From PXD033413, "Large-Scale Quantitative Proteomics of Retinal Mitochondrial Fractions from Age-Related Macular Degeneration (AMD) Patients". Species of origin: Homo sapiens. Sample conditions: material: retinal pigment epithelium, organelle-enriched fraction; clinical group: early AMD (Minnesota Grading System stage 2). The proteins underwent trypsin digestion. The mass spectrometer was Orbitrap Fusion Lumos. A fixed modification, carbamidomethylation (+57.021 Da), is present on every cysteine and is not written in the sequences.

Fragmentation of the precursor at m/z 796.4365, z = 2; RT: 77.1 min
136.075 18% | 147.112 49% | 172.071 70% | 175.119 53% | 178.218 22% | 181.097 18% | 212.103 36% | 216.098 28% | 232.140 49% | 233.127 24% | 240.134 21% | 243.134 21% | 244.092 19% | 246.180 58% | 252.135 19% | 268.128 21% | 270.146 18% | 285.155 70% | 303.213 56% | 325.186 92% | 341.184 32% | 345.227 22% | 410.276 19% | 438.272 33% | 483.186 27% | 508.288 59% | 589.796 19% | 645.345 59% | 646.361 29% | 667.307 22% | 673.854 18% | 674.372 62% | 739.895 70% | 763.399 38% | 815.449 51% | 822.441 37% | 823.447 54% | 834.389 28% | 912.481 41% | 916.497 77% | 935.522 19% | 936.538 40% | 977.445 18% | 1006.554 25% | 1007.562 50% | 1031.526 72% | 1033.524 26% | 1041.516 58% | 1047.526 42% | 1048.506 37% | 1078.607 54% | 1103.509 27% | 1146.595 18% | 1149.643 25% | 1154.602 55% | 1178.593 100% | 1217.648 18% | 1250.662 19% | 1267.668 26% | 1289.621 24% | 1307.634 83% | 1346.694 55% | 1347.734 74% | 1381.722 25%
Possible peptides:
  LPNLLEHESLAEVK (confidence 99%)
Calculated monoisotopic mass: 1590.8617 Da
Matched intensity: 26%
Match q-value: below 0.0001
Protein match: Secreted frizzled-related protein 5 (SFRP5, Q5T4F7)
Position in protein: 73-86
Observed mass: 1590.858 Da
What each peak is: y1 147.112, y2 246.180, b3 325.186, a4 410.276, b4 438.272, b12++ 673.854, y13++ 739.895, y8 912.481, b9 1033.524, y9 1041.516, y10 1154.602, b11 1217.648, y11-NH3 1250.662, y11 1267.668, b12 1346.694, y12 1381.722
Probably mixed in: NGLEFDTGIHYIGR, 2+, precursor 796.40. Ions: b2 172.071, y1 175.119, y2 232.140, b3 285.155, y4 508.288, y5 645.345, y7 815.449, y8 916.497, y9 1031.526, y10 1178.593, y11 1307.634